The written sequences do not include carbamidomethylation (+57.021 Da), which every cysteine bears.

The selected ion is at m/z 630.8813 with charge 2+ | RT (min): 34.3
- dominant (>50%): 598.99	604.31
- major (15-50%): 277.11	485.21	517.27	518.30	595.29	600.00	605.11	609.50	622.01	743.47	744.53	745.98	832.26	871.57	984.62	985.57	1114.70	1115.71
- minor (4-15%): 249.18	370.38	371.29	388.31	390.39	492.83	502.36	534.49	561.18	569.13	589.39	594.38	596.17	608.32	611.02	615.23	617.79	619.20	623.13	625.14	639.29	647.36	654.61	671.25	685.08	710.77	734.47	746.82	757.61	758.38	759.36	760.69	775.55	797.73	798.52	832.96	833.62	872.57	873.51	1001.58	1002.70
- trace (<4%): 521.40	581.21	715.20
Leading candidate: IYLQILEQIK
Certainty: 0.99
Could also be: -
Molecular formula: C60H101N13O16 | Monoisotopic mass: 1259.7489 Da | Precursor error: -0.7 ppm | Share of listed intensity explained: 34% | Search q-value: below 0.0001 | Precursor neutral mass: 1259.748 Da | Order not fixed by the main ion series: I1-Y2
Interpreted peaks: 388.31 = y3; 517.27 = y4; 743.47 = y6; 871.57 = y7; 984.62 = y8; 492.83 = y8^2+; 277.11 = b2; 390.39 = b3; 518.30 = b4; 744.53 = b6; 873.51 = b7; 1001.58 = b8; 1114.70 = b9; 371.29 = y3-17; 249.18 = a2; 622.01 = precursor-18^2+; 872.57 = y7 iso1; 985.57 = y8 iso1; 1115.71 = b9 iso1

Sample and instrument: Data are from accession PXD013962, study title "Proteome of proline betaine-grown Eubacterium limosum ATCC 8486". Sample species: Eubacterium limosum. Sample conditions: strain: ATCC 8486; material: cells; medium: defined medium with 50 mM proline betaine; treatment: growth substrate proline betaine. The digestion used trypsin. Mass spectrometer: Orbitrap Fusion. Fragment masses are of low resolution, good to about 0.5 m/z.